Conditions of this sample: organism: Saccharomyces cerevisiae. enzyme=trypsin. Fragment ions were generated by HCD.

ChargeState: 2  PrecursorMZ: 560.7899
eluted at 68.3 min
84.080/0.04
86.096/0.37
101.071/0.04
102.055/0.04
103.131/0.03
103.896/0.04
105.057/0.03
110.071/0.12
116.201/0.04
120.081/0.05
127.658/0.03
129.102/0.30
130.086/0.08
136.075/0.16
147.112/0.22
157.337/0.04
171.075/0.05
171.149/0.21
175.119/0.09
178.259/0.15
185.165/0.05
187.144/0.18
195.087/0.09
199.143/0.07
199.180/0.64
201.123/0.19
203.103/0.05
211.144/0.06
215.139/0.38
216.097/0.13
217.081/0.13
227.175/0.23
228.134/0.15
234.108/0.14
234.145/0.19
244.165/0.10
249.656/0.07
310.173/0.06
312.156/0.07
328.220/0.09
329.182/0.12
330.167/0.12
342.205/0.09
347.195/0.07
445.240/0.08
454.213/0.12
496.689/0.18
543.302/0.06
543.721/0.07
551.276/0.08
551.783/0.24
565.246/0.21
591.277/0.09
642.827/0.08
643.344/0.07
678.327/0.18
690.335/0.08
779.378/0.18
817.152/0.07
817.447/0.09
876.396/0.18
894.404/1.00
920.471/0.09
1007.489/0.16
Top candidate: LLDTLSDESK
Match confidence: 99%
Modified residues: none
Theoretical neutral mass: 1119.5659 Da
Mass error: -0.6 ppm
Matched intensity: 61%
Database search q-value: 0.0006
Neutral mass: 1119.565 Da
Annotation: 894.40 [y8+] | 199.18 [a2+] | 215.14 [internal TL] | 86.10 [imm. L/I] | 129.10 [y1-H2O+] | 551.78 [p-H2O++] | 227.18 [b2+] | 147.11 [y1+] | 565.25 [y5+] | 201.12 [internal LS] | 234.15 [y2+] | 779.38 [y7+] | 876.40 [y8-H2O+] | 187.14 [internal TL-CO] | 678.33 [y6+] | 1007.49 [y9+] | 217.08 [internal DT] | 330.17 [internal LDT] | 342.21 [b3+] | 130.09 [y1-NH3+] | 312.16 [internal LDT-H2O] | 84.08 [imm. K-NH3] | 102.06 [imm. E]